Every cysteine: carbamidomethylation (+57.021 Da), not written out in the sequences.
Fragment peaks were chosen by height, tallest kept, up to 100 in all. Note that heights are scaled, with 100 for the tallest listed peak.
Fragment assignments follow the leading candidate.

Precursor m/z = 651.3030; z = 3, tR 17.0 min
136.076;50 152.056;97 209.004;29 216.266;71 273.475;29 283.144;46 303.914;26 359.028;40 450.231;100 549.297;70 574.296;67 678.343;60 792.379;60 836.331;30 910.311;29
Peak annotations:
y4 450.231
y5 549.297
b5 574.296
y6 678.343
y7 792.379
Candidates, best first: {"TRTQSPSSEDANEVSSTR": "90%"}
Mods: none | Elemental formula: C75H126N26O35 | Monoisotopic mass: 1950.8879 Da | Precursor error: -0.4 ppm | Share of listed intensity explained: 45% | Bonds covered: 5 of 17 | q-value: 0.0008 | Residues the ladder does not order: T1-S5, P6-A11, S15-R18

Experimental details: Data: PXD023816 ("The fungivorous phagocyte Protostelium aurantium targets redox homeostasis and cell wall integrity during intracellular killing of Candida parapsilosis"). The study covers Lodderomyces parapsilosis and Planoprotostelium fungivorum. The sample: material: amoeba trophozoite cytoplasmic granules; medium: 2 mM phosphate buffer with Candida parapsilosis as food; extract: 2% acetic acid extract of membrane pellet, 10 kDa concentrated. Proteolysis was carried out with trypsin. Recorded on Q Exactive HF.